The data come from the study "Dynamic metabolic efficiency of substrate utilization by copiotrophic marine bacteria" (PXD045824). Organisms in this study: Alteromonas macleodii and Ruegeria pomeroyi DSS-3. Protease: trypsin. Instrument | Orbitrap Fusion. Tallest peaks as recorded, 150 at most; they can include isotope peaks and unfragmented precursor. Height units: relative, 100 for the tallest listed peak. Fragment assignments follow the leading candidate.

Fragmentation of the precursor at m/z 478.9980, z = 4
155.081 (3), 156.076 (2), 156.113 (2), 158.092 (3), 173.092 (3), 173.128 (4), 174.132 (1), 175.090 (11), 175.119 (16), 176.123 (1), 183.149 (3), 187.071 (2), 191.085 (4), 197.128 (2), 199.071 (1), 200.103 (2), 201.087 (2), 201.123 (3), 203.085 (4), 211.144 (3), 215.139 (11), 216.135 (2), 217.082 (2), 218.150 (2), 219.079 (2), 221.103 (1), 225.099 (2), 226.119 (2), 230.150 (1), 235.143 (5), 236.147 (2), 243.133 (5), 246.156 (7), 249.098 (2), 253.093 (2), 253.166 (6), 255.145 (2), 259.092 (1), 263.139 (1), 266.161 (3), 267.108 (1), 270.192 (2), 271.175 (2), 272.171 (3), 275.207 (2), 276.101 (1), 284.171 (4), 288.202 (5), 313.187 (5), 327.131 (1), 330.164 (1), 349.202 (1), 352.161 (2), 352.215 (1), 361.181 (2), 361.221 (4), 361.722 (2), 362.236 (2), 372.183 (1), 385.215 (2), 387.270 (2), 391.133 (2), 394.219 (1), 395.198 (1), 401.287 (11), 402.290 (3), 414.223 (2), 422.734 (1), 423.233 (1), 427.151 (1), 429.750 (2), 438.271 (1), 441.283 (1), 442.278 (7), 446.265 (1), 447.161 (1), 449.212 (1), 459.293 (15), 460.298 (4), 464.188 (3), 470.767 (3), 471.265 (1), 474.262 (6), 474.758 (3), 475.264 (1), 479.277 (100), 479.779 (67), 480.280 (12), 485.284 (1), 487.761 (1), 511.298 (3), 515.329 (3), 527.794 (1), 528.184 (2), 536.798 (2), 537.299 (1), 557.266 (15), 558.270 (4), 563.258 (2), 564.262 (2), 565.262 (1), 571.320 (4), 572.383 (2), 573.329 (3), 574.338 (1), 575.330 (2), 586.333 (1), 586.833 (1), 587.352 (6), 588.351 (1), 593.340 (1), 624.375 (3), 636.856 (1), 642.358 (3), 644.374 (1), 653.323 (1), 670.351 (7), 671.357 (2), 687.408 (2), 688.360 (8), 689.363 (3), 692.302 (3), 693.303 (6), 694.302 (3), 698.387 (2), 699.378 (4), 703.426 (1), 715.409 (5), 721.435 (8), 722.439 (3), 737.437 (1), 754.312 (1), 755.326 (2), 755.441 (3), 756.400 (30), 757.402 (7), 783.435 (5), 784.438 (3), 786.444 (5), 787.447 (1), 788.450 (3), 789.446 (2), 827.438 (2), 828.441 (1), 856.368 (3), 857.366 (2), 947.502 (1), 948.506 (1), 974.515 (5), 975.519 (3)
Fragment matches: y2+ 284.171; y4+ 511.298; y6+ 721.435; y6++ 361.221; y7++ 429.750; y9++ 536.798; y10++ 586.333; y11++ 636.856; b4+ 528.184; y2-H2O+ 266.161; y3-H2O+ 394.219; y9-H2O++ 527.794; b3-CH4SO+ 327.131; b4-CH4SO+ 464.188; y6++ iso1 361.722; y9++ iso1 537.299; y10++ iso1 586.833; y6+ iso1 722.439
Candidates, best first:
1. M[+15.9949]NEHLTVVDHPLVQHK [90%]
PTMs: oxidation on M1
Molecular formula: C83H133N25O25S
Mass error: +0.2 ppm
Share of listed intensity explained: 7%
Cleavages seen: 8 of 15
Species: Ruegeria pomeroyi
Residues whose order the peaks leave open: M1-H4, V8-D9, P11-L12, V13-Q14, H15-K16
Likely interfering peptide: LRDGDLLR, 2+, precursor 479.28. Ions: y1+ 175.119; b2+ 270.192; y2+ 288.202; y3+ 401.287; b5+ 557.266; b6+ 670.351; y6+ 688.360; b7+ 783.435